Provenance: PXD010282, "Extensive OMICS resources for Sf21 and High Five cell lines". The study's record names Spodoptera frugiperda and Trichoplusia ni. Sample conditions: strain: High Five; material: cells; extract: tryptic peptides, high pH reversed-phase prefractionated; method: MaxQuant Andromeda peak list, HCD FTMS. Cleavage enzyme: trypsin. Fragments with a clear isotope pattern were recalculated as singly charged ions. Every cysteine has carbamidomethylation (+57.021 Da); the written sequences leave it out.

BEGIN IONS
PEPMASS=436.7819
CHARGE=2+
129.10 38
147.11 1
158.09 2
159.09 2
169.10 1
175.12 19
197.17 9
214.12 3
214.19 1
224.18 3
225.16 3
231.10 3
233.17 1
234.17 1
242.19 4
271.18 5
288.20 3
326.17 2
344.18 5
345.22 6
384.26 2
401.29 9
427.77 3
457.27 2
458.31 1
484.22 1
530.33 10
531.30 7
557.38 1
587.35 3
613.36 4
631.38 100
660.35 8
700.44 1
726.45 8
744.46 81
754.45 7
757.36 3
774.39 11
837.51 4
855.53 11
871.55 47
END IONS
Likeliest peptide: KLTEILR 0.98
Elemental formula: C39H73N11O11
Calculated mass: 871.5491 Da
Precursor mass error: +0.2 ppm
Intensity explained: 61%
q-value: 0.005
Neutral mass: 871.549 Da
Residues whose order the peaks leave open: none
What each peak is:
158.09 → y1-NH3
175.12 → y1
214.19 → a2
224.18 → b2-H2O
225.16 → b2-NH3
231.10 → internal-TE
242.19 → b2
271.18 → y2-NH3
288.20 → y2
326.17 → internal-LTE-H2O
344.18 → internal-LTE
384.26 → y3-NH3
401.29 → y3
427.77 → p-H2O²⁺
457.27 → internal-LTEI
530.33 → y4
613.36 → y5-H2O
631.38 → y5
726.45 → y6-H2O
744.46 → y6